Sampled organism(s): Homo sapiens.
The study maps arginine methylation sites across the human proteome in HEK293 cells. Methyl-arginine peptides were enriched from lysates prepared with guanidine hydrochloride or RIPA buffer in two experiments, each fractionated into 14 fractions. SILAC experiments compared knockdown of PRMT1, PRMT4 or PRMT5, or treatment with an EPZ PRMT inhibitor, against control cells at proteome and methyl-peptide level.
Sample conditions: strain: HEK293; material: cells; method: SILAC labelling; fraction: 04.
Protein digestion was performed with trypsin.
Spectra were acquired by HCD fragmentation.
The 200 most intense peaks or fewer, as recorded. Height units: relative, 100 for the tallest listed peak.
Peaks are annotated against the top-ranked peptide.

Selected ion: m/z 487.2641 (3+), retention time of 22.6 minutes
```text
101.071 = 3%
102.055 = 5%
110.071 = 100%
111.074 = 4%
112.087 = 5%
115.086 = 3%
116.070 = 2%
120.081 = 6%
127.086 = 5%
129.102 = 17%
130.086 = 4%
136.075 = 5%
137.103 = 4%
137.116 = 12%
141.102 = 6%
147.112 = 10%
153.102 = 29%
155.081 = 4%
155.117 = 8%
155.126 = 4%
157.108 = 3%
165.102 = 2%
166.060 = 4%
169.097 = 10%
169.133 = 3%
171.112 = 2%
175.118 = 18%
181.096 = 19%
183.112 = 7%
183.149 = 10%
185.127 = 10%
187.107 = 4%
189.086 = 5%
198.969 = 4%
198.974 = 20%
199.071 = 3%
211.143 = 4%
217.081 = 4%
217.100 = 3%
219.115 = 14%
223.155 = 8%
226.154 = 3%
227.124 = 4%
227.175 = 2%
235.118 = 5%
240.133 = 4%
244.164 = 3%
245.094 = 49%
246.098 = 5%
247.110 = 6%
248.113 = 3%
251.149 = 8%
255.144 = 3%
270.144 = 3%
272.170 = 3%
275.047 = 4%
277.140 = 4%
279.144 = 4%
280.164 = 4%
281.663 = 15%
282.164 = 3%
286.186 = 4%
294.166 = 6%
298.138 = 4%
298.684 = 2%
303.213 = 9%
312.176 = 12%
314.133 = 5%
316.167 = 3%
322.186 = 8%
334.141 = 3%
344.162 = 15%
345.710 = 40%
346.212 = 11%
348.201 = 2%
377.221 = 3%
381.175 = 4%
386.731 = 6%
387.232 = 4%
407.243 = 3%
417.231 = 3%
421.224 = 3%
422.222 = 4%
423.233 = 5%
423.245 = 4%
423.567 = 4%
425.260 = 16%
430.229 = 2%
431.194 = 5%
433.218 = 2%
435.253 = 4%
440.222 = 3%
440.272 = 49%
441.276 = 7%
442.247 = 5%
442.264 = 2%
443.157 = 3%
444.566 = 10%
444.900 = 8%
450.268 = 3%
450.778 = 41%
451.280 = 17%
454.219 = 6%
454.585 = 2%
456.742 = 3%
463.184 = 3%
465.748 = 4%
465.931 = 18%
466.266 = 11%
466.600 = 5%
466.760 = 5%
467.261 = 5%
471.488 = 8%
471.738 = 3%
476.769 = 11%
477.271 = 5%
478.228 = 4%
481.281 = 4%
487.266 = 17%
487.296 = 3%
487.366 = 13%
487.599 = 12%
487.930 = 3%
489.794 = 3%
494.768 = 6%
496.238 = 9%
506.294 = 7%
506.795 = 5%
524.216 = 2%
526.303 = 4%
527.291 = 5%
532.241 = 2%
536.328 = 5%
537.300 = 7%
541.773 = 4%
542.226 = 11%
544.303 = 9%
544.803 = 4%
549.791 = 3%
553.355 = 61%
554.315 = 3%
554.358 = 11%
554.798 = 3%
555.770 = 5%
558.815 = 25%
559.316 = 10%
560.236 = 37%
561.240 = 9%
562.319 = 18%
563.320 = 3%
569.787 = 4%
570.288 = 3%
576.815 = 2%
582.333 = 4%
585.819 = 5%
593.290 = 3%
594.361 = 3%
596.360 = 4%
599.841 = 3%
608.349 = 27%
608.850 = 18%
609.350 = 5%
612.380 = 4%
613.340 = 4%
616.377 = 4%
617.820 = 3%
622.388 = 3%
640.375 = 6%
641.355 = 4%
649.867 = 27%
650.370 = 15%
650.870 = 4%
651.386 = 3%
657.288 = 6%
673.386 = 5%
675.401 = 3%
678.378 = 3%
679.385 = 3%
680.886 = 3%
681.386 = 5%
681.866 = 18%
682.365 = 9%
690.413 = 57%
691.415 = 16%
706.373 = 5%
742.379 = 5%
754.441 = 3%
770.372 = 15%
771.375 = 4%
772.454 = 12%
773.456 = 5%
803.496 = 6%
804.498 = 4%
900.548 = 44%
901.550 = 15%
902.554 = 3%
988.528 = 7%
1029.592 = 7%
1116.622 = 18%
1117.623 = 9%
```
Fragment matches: 102.055 is immonium E | 110.071 is immonium H | 111.074 is immonium H 13C | 112.087 is immonium R-NH3 | 129.102 is y_1-H2O | 130.086 is y_1-NH3 | 147.112 is y_1 | 169.097 is int(VS-H2O) | 181.096 is b_2-CH4SO | 183.149 is int(PI-CO) | 187.107 is int(VS) | 189.086 is int(SE-CO) | 199.071 is int(SE-H2O) | 211.143 is int(PI) | 217.081 is int(SE) | 217.100 is a_2 | 219.115 is int(M[+15.9949]V-CO) | 223.155 is int(IH-CO) | 245.094 is b_2 | 246.098 is b_2 13C | 247.110 is int(M[+15.9949]V) | 251.149 is int(IH) | 280.164 is b_3-CH4SO | 286.186 is y_2-NH3 | 294.166 is int(HR) | 303.213 is y_2 | 314.133 is int(SEP) | 316.167 is a_3 | 334.141 is int(M[+15.9949]VS) | 344.162 is b_3 | 345.710 is y_5^2 | 346.212 is y_5^2 13C | 348.201 is int(PIH) | 423.245 is y_3-NH3 | 431.194 is b_4 | 440.272 is y_3 | 441.276 is y_3 13C | 442.264 is y_7-NH3^2 | 450.778 is y_7^2 | 451.280 is y_7^2 13C | 454.219 is b_8^2 | 463.184 is int(M[+15.9949]VSE) | 465.931 is parent-CH4SO^3 | 466.266 is parent-CH4SO^3 13C | 466.600 is parent-CH4SO^3 13C2 | 487.266 is parent^3 | 487.599 is parent^3 13C | 487.930 is parent^3 13C2 | 496.238 is b_5-CH4SO | 506.294 is y_8-H2O^2 | 506.795 is y_8-H2O^2 13C | 532.241 is a_5 | 536.328 is y_4-NH3 | 542.226 is b_5-H2O | 553.355 is y_4 | 554.358 is y_4 13C | 558.815 is y_9^2 | 559.316 is y_9^2 13C | 560.236 is b_5 | 561.240 is b_5 13C | 593.290 is b_6-CH4SO | 599.841 is y_10-NH3^2 | 608.349 is y_10^2 | 608.850 is y_10^2 13C | 609.350 is y_10^2 13C2 | 649.867 is y_11-CH4SO^2 | 650.370 is y_11-CH4SO^2 13C | 650.870 is y_11-CH4SO^2 13C2 | 657.288 is b_6 | 673.386 is y_5-NH3 | 681.866 is y_11^2 | 682.365 is y_11^2 13C | 690.413 is y_5 | 691.415 is y_5 13C | 706.373 is b_7-CH4SO | 742.379 is a_7 | 754.441 is int(PIHIHR) | 770.372 is b_7 | 771.375 is b_7 13C | 803.496 is y_6 | 804.498 is y_6 13C | 900.548 is y_7 | 901.550 is y_7 13C | 902.554 is y_7 13C2 | 1029.592 is y_8 | 1116.622 is y_9 | 1117.623 is y_9 13C
Suggested sequence: PM[+15.9949]VSEPIHIHRK
Probability correct: 99%
Chemical formula: C64H106N20O17S
Calculated mass: 1458.7766 Da
Matched intensity: 66%
Bonds covered: 11 of 11
Organism: Homo sapiens
Observed mass: 1458.770 Da
Order not shown by the fragments: none